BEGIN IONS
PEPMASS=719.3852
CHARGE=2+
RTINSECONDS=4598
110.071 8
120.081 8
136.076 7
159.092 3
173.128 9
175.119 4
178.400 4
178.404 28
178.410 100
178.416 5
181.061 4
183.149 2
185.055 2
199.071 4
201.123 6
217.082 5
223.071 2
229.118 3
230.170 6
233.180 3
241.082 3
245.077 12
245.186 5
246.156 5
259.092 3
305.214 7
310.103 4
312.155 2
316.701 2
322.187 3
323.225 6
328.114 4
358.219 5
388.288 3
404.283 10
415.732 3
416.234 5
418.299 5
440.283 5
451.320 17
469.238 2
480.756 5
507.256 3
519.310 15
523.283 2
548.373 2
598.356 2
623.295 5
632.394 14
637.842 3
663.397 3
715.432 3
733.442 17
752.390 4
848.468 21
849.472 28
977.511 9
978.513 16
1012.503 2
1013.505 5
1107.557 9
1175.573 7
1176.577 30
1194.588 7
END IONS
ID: (tmtpro)-VDLTDEESLL
Match confidence: 99%
PTMs: a TMTpro tag on the N-terminus
Calculated monoisotopic mass: 1436.7571 Da
Error: -0.9 ppm
Share of listed intensity explained: 20%
Cleavages seen: 7 of 9
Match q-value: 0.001
Source protein: Melanoma-associated antigen B2 (MAGEB2, O15479)
Location: 184-193
Species: Homo sapiens
Measured neutral mass: 1436.756 Da
Peptide ends: one end was not made by the enzyme
Identified fragments:
245.19  y2
404.28  b1
519.31  b2
632.39  b3
733.44  b4
848.47  b5
977.51  b6
715.43  b4-H2O
1175.57  b8-H2O
305.21  tag ion

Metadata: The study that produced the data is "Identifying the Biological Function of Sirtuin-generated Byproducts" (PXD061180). Sample source (organism): Homo sapiens. Enzyme: trypsin. Which instrument and fragmentation? Orbitrap Fusion Lumos and HCD.